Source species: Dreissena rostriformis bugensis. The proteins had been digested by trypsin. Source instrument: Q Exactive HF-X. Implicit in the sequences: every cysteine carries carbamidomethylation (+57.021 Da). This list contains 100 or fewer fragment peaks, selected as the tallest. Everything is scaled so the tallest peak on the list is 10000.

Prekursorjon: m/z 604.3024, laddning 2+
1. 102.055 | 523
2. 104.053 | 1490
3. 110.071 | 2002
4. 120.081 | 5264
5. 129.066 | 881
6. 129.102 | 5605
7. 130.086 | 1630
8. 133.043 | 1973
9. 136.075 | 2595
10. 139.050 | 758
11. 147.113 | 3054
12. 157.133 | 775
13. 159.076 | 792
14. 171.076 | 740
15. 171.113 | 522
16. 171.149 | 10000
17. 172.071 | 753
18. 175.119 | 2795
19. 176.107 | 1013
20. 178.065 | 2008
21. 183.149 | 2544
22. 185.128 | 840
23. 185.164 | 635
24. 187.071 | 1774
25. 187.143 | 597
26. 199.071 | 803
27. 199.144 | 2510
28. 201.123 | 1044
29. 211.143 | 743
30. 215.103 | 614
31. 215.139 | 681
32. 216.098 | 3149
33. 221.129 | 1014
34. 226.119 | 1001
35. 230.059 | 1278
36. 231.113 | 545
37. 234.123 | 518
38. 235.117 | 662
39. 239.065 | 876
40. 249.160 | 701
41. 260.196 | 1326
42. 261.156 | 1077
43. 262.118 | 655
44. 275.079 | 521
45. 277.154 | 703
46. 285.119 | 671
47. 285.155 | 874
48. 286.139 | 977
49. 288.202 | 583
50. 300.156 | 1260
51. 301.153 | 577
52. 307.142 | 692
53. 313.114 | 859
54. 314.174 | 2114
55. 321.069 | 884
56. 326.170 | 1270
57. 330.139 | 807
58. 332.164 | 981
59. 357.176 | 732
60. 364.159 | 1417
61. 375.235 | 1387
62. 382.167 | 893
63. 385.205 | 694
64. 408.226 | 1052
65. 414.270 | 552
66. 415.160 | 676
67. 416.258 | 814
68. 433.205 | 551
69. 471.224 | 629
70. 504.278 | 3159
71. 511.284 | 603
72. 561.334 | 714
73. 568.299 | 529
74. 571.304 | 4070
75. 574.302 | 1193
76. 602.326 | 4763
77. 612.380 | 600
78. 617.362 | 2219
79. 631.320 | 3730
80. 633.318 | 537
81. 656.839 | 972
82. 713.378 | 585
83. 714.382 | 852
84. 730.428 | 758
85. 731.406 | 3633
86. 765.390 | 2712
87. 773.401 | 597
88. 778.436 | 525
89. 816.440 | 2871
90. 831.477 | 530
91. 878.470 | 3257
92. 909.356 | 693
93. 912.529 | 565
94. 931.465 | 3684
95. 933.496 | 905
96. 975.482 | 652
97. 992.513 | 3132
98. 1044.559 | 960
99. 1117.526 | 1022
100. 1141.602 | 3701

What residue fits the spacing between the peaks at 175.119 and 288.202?
Measured gap 113.083 versus residue mass 113.084: a match to leucine or isoleucine (L/I).

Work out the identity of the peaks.
y1 +R: 175.119
y2 +L: 288.202
y3 +S: 375.235
y4 +E: 504.278
y5 +I: 617.362
y6 +N: 731.406
y7 +F: 878.470
y8 +N: 992.513
b2 +TN: 216.098
b3 +N: 330.139
y6-NH3: 714.382
y8-NH3: 975.482
b2-NH3: 199.071
b3-NH3: 313.114
int(NIE): 357.176
Imm-E: 102.055
Imm-F: 120.081

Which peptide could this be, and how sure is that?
{"TNNFNIESLR": "90%"}

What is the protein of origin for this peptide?
Glycogen [starch] synthase (DPMN_010027, A0A9D4N0R5, Dreissena polymorpha), residues 332 to 341.

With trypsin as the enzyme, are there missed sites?
Zero missed sites.

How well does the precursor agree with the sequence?
The calculated m/z is 604.3069, so the error is -7.5 ppm.

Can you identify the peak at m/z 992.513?
The peak at m/z 992.513 belongs to y8, i.e. the last 8 residues (NFNIESLR), charge 1+.